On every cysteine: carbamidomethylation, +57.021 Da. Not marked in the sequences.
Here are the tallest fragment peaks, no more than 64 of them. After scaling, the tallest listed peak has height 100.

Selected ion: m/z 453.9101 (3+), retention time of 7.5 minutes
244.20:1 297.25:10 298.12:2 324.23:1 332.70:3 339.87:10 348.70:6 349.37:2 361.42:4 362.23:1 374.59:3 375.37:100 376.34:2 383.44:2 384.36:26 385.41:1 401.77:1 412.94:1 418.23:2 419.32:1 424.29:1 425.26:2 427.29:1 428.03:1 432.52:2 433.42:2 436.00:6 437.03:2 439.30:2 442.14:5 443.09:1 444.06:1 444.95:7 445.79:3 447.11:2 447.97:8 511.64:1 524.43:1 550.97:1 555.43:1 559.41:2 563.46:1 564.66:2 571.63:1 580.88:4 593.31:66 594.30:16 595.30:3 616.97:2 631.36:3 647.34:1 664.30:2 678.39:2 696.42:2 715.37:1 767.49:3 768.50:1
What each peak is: none made
Matches: not identified
Observed mass: 1358.708 Da

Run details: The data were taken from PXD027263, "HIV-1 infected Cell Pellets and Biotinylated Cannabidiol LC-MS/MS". Sample organism: Homo sapiens. The study asks whether cannabidiol (CBD) acts on autophagy in HIV-1 infected myeloid cells. Lysates of HIV-1 infected U1 monocytes and PMA-differentiated U1 macrophages were pulled down with biotinylated CBD or D-biotin control on streptavidin beads, washed at low (TNE50) or high (TNE300) salt, and bound proteins were identified by LC-MS/MS. Sample conditions: strain: U1 (HIV-1 infected promonocytic cell line); material: cell lysate, monocytes; treatment: D-biotin (control bait); extract: streptavidin pull-down, low salt wash (TNE50 + 0.1% NP40). Protein cleavage by trypsin. For these measurements the instrument was Orbitrap Fusion and fragmentation was done by CID. Low-resolution MS/MS; allow 0.5 m/z on fragment masses.